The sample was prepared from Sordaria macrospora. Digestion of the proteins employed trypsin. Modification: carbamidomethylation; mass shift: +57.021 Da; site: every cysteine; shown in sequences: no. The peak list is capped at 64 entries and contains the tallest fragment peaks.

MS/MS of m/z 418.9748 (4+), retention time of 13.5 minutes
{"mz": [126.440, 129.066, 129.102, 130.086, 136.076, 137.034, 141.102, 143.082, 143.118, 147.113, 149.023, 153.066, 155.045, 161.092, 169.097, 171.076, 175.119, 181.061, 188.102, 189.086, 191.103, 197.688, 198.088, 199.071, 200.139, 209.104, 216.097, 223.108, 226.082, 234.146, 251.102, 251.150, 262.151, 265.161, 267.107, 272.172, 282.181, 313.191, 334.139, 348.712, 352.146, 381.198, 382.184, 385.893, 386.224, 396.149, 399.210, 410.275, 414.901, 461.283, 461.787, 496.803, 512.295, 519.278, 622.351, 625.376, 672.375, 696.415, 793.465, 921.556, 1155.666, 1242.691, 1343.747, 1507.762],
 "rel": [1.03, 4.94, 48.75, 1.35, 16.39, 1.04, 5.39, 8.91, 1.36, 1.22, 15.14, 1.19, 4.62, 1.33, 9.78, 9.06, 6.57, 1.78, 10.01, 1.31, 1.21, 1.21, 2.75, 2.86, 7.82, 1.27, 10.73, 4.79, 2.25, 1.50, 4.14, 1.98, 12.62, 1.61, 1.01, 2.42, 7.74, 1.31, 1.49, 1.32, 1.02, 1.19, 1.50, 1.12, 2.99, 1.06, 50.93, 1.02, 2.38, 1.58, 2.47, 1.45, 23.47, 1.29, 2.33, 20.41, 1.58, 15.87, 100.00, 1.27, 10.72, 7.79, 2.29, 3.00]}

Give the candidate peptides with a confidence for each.
NTNTSYAKPALIHSR (99%)

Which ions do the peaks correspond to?
175.119 [y1] | 262.151 [y2] | 399.210 [y3] | 512.295 [y4] | 625.376 [y5] | 313.191 [y5²⁺] | 696.415 [y6] | 348.712 [y6²⁺] | 793.465 [y7] | 265.161 [y7³⁺] | 921.556 [y8] | 461.283 [y8²⁺] | 496.803 [y9²⁺] | 1155.666 [y10] | 385.893 [y10³⁺] | 1242.691 [y11] | 414.901 [y11³⁺] | 1343.747 [y12] | 672.375 [y12²⁺] | 216.097 [b2] | 381.198 [y3-H2O] | 382.184 [y3-NH3] | 191.103 [y3-H2O²⁺] | 198.088 [b2-H2O] | 199.071 [b2-NH3] | 188.102 [a2] | 141.102 [internal PA-CO] | 161.092 [internal TS-CO] | 169.097 [internal PA] | 171.076 [internal TS-H2O] | 189.086 [internal TS] | 200.139 [internal AK] | 223.108 [internal SY-CO] | 251.102 [internal SY] | 251.150 [internal IH] | 282.181 [internal PAL] | 410.275 [internal KPAL] | 136.076 [Y immonium]

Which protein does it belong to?
Tryptophan--tRNA ligase, cytoplasmic (SMACR_06611, A0A8S8ZID7), residues 283 to 297.

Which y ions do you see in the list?
y1, y2, y3, y4, y5, y6, y7, y8, y9, y10, y11 and y12.

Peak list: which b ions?
b2.

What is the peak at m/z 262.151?
You are looking at y2 at m/z 262.151, which corresponds to the last 2 residues (SR), charge 1+.